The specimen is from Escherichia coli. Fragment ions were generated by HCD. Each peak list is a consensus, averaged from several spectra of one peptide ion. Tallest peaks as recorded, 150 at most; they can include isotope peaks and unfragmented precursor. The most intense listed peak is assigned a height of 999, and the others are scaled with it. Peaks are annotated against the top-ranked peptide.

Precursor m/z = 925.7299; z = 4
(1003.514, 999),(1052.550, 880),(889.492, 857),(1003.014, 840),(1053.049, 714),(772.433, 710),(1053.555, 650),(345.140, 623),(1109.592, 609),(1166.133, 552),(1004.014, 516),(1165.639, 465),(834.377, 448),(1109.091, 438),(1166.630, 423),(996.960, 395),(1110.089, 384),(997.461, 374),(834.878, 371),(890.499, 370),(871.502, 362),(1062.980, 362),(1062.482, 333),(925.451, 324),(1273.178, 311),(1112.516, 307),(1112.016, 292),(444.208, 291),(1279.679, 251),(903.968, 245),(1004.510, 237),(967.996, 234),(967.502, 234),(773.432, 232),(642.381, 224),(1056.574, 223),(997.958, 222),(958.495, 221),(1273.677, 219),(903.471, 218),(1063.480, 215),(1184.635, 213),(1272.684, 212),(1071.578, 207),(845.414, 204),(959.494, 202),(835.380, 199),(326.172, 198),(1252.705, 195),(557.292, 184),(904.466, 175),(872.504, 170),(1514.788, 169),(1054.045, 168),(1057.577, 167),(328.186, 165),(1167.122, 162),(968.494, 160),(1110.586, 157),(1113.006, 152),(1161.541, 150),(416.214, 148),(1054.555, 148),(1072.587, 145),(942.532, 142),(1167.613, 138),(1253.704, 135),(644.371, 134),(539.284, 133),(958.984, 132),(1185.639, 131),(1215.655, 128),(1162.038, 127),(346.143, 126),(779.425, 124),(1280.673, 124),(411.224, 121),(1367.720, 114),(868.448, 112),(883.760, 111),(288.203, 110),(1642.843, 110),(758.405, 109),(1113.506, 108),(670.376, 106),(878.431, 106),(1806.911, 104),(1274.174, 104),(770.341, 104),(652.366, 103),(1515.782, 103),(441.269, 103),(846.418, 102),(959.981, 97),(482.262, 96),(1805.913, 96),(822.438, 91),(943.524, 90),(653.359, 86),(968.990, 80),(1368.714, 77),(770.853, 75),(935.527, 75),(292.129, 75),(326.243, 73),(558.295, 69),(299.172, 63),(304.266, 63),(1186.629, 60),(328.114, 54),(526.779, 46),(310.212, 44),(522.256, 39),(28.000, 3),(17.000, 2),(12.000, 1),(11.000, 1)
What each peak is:
* 288.203 = y_2+
* 644.371 = y_5+
* 772.433 = y_7+
* 871.502 = y_8+
* 942.532 = y_9+
* 1056.574 = y_10+
* 1184.635 = y_11+
* 292.129 = b_2+
* 845.414 = b_9+
* 958.495 = b_10+
* 1071.578 = b_11+
* 1279.679 = b_13-NH3+
* 299.172 = int. AVGA
* 326.243 = int. VIL
* 773.432 = y_7+ isotope
* 846.418 = b_9+ isotope
* 872.504 = y_8+ isotope
* 943.524 = y_9+ isotope
* 959.494 = b_10+ isotope
* 1057.577 = y_10+ isotope
* 1072.587 = b_11+ isotope
* 1185.639 = y_11+ isotope
* 1186.629 = y_11+ 2nd isotope
* 1280.673 = b_13-NH3+ isotope
Assignment: QYGPAASAVILPQLTSQNVTFDN(deam)VQNAVGADLQIR
Chance of being right: 50%
Next best: QYGPAASAVILPQLTSQN(deam)VTFDNVQNAVGADLQIR (40%)
The peaks do not settle the modification site.